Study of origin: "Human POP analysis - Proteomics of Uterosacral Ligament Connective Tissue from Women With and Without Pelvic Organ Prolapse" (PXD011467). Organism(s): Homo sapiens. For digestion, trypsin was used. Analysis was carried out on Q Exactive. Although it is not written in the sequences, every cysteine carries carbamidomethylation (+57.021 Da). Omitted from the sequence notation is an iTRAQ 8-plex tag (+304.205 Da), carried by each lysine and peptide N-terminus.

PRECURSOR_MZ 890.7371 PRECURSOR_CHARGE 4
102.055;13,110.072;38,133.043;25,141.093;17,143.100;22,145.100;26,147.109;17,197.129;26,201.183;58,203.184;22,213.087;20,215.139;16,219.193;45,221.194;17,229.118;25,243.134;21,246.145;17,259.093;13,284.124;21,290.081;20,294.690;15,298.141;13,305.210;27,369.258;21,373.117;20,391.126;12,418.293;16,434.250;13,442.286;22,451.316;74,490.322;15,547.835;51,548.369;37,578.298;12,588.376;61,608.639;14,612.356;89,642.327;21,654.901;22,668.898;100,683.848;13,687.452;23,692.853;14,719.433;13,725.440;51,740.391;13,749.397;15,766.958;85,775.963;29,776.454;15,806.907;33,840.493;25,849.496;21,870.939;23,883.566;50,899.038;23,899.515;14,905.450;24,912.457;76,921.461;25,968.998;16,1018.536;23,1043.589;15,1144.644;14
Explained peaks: 451.316 [y1], 588.376 [y2], 294.690 [y2++], 687.452 [y3], 883.566 [y5], 442.286 [y5++], 1043.589 [y6], 1144.644 [y7], 369.258 [b1++], 490.322 [b3++], 547.835 [b4++], 612.356 [b5++], 668.898 [b6++], 725.440 [b7++], 775.963 [b8++], 849.496 [b9++], 899.038 [b10++], 766.958 [b8-H2O++], 840.493 [b9-H2O++], 197.129 [internal-PV], 215.139 [internal-IT], 243.134 [internal-IE], 290.081 [internal-CE], 373.117 [internal-CET-H2O], 391.126 [internal-CET], 102.055 [immonium E], 110.072 [immonium H], 133.043 [immonium C(cam)], 305.210 [cleaved tag]
Possible peptides: {"KIEDELITFVCETASATCPVVHK": "very high, 99%"}
PTMs: only the fixed ones | Share of listed intensity explained: 56% | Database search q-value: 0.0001 | From protein: Collagen alpha-1(XIV) chain (COL14A1, Q05707) | Residues: 1200-1222 | Taxon: Homo sapiens | Measured neutral mass: 3558.919 Da | Residues whose order the peaks leave open: I2-E3, C11-A16, P19-V20